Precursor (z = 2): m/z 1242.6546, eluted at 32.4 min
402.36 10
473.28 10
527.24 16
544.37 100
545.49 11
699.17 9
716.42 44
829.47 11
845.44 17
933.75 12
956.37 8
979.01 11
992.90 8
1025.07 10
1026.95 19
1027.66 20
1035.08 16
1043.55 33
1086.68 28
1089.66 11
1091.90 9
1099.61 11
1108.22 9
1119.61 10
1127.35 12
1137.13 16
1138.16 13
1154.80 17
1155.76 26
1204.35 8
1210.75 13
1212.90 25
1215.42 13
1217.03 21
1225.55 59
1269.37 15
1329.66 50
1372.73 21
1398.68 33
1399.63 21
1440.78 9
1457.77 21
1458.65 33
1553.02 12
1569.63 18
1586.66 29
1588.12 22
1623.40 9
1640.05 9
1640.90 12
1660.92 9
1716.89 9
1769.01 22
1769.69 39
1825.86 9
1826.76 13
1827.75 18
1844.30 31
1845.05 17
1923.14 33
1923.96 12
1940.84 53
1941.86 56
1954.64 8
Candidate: LVGEIKEEEKNEKLEGDAALNR
Conf.: confident
Formula: C105H178N30O39 | Intensity explained: 53% | Bond coverage: 13 of 21 | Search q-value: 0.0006 | Protein's organism: Homo sapiens | Neutral mass: 2483.295 Da
Explained peaks:
y3 402.36
y4 473.28
y5-NH3 527.24
y5 544.37
y5 iso1 545.49
y7 716.42
y8 845.44
b9 1027.66
y18++ 1043.55
y10 1086.68
y19++ 1108.22
b10 1155.76
y12 1329.66
b12 1398.68
b12 iso1 1399.63
y13-NH3 1440.78
y13 1457.77
y14 1586.66
b14 1640.05
b14 iso1 1640.90
b15 1769.01
b16 1825.86
y16 1845.05
b17-H2O 1923.14
b17 1940.84
b17 iso1 1941.86

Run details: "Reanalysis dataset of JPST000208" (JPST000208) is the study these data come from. The sample analysed here came from Homo sapiens. The sample: material: cultured cells; health: colorectal cancer; mixed cell lines: SW480 (non-metastatic) and SW620 (metastatic). Proteins were cut into peptides with trypsin. Source instrument: LTQ Orbitrap Velos. Fragments were measured at unit resolution, so match them within 0.5 m/z.